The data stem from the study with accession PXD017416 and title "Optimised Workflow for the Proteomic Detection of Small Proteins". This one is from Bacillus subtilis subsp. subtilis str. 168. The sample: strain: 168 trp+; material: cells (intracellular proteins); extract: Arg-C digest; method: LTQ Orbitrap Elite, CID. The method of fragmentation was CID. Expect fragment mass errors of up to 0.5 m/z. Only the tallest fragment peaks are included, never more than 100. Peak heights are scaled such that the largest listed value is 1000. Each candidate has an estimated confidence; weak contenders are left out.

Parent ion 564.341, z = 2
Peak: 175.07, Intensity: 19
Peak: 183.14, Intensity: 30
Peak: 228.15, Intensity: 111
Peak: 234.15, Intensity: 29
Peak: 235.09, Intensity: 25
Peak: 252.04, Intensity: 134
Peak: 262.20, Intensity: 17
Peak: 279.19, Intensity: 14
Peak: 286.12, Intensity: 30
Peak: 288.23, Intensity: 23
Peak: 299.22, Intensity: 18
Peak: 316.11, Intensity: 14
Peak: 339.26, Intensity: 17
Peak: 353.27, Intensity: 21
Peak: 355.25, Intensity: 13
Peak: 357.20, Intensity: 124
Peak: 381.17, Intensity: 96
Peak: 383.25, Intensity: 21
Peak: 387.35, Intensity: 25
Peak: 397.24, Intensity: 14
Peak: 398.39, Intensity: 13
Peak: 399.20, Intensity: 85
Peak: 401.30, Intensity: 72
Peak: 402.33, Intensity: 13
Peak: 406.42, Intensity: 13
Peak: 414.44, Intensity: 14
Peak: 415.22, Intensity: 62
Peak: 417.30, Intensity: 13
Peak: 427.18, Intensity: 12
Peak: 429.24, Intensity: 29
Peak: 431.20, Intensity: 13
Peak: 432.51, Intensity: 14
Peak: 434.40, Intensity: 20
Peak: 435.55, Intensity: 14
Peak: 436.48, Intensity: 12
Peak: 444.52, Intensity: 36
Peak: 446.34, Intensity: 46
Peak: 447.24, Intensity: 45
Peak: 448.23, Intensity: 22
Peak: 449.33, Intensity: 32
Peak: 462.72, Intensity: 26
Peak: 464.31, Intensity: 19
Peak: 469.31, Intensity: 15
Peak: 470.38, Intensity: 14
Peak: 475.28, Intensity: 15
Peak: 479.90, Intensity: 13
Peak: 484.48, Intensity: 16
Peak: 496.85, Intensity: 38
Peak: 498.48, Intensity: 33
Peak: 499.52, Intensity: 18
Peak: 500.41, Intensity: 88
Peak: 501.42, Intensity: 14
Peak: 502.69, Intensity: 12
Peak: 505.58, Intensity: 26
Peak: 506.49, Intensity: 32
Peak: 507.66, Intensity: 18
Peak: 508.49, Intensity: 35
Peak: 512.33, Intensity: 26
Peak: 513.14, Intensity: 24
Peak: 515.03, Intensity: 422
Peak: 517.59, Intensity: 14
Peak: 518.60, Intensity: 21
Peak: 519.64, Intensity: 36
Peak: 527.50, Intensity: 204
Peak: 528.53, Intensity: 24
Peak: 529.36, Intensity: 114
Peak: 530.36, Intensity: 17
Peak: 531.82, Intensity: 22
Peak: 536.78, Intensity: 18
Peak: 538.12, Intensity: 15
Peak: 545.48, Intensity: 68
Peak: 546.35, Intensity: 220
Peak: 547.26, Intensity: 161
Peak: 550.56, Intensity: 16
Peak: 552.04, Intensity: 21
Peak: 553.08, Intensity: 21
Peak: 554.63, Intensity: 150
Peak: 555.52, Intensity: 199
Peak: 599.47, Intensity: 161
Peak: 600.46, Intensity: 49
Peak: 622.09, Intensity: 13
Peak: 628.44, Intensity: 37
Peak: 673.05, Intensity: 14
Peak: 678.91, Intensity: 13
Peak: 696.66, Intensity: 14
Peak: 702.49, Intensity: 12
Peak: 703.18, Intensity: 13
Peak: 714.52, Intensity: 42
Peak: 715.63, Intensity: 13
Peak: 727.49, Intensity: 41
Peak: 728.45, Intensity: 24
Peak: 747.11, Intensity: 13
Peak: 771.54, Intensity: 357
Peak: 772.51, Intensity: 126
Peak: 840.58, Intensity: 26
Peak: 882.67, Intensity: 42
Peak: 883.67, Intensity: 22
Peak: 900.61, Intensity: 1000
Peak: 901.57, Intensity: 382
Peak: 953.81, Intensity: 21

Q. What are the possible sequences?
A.
  VKEGDVVIIR (secure, 99%)

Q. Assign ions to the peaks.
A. 900.61 -> y8 | 515.03 -> y9²⁺ | 901.57 -> y8 iso1 | 771.54 -> y7 | 555.52 -> p-H2O²⁺ | 599.47 -> y5 | 772.51 -> y7 iso1 | 357.20 -> b3 | 529.36 -> b5 | 228.15 -> b2 | 500.41 -> y4 | 401.30 -> y3 | 714.52 -> y6 | 727.49 -> b7 | 628.44 -> b6 | 840.58 -> b8 | 512.33 -> b5-NH3 | 728.45 -> b7 iso1 | 288.23 -> y2 | 383.25 -> y3-H2O | 530.36 -> b5 iso1 | 501.42 -> y4 iso1 | 402.33 -> y3 iso1 | 715.63 -> y6 iso1

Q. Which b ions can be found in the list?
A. b2, b3, b5, b6, b7 and b8.